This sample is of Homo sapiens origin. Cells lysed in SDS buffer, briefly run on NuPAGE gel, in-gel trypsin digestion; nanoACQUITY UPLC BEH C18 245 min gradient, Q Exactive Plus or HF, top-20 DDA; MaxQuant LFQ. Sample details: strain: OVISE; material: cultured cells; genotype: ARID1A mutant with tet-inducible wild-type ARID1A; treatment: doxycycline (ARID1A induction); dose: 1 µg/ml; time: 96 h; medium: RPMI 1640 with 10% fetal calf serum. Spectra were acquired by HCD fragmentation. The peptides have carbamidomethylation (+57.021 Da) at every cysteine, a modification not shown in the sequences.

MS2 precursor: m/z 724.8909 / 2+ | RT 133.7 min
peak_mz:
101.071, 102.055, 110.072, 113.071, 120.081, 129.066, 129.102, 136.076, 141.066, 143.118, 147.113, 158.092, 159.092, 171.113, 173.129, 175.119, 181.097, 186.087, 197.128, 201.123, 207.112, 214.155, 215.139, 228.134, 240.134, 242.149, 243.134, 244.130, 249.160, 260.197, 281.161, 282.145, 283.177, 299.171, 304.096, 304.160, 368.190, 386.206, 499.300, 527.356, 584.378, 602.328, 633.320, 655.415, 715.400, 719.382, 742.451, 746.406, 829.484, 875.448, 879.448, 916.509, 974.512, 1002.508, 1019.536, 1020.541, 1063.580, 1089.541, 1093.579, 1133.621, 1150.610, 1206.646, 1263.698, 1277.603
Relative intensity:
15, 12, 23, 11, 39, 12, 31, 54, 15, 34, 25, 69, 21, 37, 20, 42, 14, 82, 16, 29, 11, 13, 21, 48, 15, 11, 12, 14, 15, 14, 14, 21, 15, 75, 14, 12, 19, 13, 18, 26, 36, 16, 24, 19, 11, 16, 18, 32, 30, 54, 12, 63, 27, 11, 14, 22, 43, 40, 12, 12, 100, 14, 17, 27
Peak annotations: 1150.610 y12, 186.087 b2, 299.171 b3, 158.092 a2, 916.509 y10, 1063.580 y11, 120.081 F immonium, 171.113 internal GL, 584.378 y6, 143.118 internal GL-CO, 129.102 y1-H2O, 829.484 y9, 201.123 internal LS, 527.356 y5, 147.113 y1, 282.145 b3-NH3, 173.129 internal LS-CO, 655.415 y7, 368.190 b4-H2O, 742.451 y8, 1263.698 y13, 101.071 internal AG-CO, 260.197 y2, 281.161 b3-H2O, 386.206 b4, 129.066 internal AG
Match: NALSFSSSAGPGLLK
Reliability: almost certain, 99%
Other candidates: n/a
Modifications: none
Molecular formula: C64H105N17O21
Monoisotopic mass: 1447.7671 Da
Source protein: Keratin, type II cytoskeletal 7 (KRT7, P08729)
Position in protein: 439-453
Taxon: Homo sapiens
Neutral mass: 1447.767 Da
Order taken from the database: N1-A2, P11-L13